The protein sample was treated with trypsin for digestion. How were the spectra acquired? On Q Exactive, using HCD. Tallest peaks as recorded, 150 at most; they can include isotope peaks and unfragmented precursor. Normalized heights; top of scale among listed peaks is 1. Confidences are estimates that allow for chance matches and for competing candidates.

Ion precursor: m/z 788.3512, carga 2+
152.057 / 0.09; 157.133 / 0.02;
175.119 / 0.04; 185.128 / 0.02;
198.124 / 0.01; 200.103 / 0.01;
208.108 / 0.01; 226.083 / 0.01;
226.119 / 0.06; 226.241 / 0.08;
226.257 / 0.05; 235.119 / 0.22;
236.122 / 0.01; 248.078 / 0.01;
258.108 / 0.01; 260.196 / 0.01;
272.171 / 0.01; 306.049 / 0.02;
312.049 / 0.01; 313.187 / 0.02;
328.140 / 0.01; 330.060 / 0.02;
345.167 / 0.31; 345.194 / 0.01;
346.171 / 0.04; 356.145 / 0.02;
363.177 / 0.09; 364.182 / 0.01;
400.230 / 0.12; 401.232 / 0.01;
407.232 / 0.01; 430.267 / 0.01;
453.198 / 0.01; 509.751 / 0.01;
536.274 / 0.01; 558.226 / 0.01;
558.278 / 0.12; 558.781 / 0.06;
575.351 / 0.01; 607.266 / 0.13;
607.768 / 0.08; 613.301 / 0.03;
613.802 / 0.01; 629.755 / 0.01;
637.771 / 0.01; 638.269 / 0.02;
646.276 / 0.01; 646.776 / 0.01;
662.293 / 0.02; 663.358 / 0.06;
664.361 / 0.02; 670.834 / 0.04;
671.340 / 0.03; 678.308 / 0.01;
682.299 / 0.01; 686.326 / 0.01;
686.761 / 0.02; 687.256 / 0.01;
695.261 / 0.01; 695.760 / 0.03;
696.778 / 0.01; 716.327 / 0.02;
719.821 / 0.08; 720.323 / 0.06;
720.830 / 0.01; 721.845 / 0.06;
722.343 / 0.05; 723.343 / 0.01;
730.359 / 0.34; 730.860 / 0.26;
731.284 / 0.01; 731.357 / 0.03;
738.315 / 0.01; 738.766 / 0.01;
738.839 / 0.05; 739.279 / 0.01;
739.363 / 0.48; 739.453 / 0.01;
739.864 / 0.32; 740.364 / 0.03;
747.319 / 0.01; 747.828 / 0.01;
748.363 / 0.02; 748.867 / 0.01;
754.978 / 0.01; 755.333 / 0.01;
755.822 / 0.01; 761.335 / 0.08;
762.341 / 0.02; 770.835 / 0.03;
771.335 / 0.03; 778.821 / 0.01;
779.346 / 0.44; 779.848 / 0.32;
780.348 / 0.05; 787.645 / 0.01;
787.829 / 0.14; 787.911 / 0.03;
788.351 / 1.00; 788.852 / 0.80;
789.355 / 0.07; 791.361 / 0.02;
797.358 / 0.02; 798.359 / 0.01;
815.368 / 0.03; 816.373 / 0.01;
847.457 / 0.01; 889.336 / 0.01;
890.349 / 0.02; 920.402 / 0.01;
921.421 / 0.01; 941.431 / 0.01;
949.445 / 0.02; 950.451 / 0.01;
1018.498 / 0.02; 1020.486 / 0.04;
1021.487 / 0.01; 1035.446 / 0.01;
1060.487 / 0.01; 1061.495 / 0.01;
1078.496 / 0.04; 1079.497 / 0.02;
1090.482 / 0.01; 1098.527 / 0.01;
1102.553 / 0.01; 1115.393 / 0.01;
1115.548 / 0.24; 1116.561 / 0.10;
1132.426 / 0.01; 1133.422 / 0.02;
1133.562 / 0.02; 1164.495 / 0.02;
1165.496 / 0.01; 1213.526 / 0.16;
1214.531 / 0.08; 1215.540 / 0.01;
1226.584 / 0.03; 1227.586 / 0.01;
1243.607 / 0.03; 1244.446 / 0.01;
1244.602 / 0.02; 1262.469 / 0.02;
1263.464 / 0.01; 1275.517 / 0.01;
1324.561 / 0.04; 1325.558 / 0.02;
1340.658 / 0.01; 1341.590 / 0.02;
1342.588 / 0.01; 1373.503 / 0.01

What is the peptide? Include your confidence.
HPQPPEEPPS[+79.9663]PQR [firm]

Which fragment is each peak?
175.12 y_1+, 198.12 int. PQ-CO, 226.12 int. PQ, 235.12 b_2+, 236.12 b_2+ M+1, 345.17 b_3-H2O+, 346.17 b_3-H2O+ M+1, 356.15 int. PEE, 363.18 b_3+, 364.18 b_3+ M+1, 400.23 y_3+, 401.23 y_3+ M+1, 453.20 int. PPEE, 509.75 y_9-H3PO4++, 558.28 y_10-H3PO4++, 558.78 y_10-H3PO4++ M+1, 607.27 y_10++, 607.77 y_10++ M+1, 646.28 y_5-H2O+, 662.29 y_11-H2O++, 663.36 y_6-H3PO4+, 664.36 y_6-H3PO4+ M+1, 670.83 y_12-H3PO4++, 671.34 y_12-H3PO4++ M+1, 678.31 int. PQPPEE, 686.33 b_6+, 719.82 y_12++, 720.32 y_12++ M+1, 720.83 y_12++ M+2, 739.36 parent-H3PO4++, 739.86 parent-H3PO4++ M+1, 740.36 parent-H3PO4++ M+2, 761.34 y_6+, 762.34 y_6+ M+1, 779.35 parent-H2O++, 779.85 parent-H2O++ M+1, 780.35 parent-H2O++ M+2, 788.35 parent++, 788.85 parent++ M+1, 789.36 parent++ M+2, 797.36 b_7-H2O+, 798.36 b_7-H2O+ M+1, 815.37 b_7+, 816.37 b_7+ M+1, 1018.50 y_9-H3PO4+, 1078.50 b_10-H3PO4+, 1079.50 b_10-H3PO4+ M+1, 1115.55 y_10-H3PO4+, 1116.56 y_10-H3PO4+ M+1, 1213.53 y_10+, 1214.53 y_10+ M+1, 1215.54 y_10+ M+2, 1243.61 y_11-H3PO4+, 1244.60 y_11-H3PO4+ M+1, 1324.56 y_11-NH3+, 1325.56 y_11-NH3+ M+1, 1340.66 y_12-H3PO4+, 1341.59 y_11+, 1342.59 y_11+ M+1

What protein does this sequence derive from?
Methyl-CpG-binding domain-containing protein 8 (MBD8, Q9LME6), residues 94 to 106 (not unique: other genes encoding it, 1).

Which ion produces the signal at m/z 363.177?
m/z 363.177, ion b_3+, the first 3 residues (HPQ), charge 1+.

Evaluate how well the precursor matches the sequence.
theoretical_mz=788.3512; error=0.0 ppm.

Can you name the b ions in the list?
b2, b3, b6 and b7.